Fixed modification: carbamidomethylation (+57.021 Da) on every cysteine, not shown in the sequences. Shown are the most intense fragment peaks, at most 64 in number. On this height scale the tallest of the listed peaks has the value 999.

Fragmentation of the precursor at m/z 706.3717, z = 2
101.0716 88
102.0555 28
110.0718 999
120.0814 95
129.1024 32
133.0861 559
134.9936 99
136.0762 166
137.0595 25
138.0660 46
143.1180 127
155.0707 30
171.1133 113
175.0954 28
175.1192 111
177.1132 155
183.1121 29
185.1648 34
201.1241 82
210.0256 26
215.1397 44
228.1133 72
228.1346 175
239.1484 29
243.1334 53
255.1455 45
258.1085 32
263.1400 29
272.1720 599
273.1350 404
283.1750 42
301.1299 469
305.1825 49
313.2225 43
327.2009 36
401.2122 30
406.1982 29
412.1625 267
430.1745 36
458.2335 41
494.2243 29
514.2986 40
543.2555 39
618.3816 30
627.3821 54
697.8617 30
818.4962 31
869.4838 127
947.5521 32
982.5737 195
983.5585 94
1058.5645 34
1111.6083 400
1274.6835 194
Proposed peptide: HYELNQLLEPR
Reliability: 0.99
Elemental formula: C63H98N18O19
Calculated mass: 1410.7256 Da
Explained intensity: 69%
Cleavages seen: 9 of 10
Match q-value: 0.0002
Organism: Mus musculus
Order not shown by the fragments: N5-Q6
Annotated peaks:
ion	m/z
Q immonium	101.0716
E immonium	102.0555
H immonium	110.0718
Y immonium	136.0762
y1	175.1192
EL-28 internal	215.1397
LN internal	228.1346
EL internal	243.1334
y2-17	255.1455
y2	272.1720
a2	273.1350
b2	301.1299
y3	401.2122
YEL internal	406.1982
b3-18	412.1625
b3	430.1745
y4	514.2986
b4	543.2555
y5	627.3821
prec-17^2	697.8617
y7	869.4838
y8	982.5737
y9	1111.6083
y10	1274.6835

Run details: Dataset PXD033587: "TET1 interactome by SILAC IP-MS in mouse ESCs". The material is from Mus musculus. Sample details: material: embryonic stem cells; silac mix: Tet1 FLAG IP (light) vs empty vector IP (heavy). The protease here was trypsin. Measured on LTQ Orbitrap Velos (HCD).